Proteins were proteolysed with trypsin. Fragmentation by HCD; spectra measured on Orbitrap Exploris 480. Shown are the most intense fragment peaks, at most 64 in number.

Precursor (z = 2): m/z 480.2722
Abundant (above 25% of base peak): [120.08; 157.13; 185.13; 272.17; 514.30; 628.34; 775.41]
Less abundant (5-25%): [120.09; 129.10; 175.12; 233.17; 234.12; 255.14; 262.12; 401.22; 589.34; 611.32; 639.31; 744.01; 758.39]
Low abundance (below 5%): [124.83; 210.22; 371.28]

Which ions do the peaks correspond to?
120.08 imm F | 157.13 a2 | 175.12 y1 | 185.13 b2 | 234.12 FN-CO internal | 255.14 y2-NH3 | 262.12 FN internal | 272.17 y2 | 401.22 y3 | 514.30 y4 | 611.32 y5-NH3 | 628.34 y5 | 758.39 y6-NH3 | 775.41 y6

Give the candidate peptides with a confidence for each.
ALFNLEPR (99%)

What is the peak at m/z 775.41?
At m/z 775.41: y6, corresponding to the last 6 residues (FNLEPR), charge 1+.

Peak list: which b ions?
b2.

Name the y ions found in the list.
y1, y2, y3, y4, y5 and y6.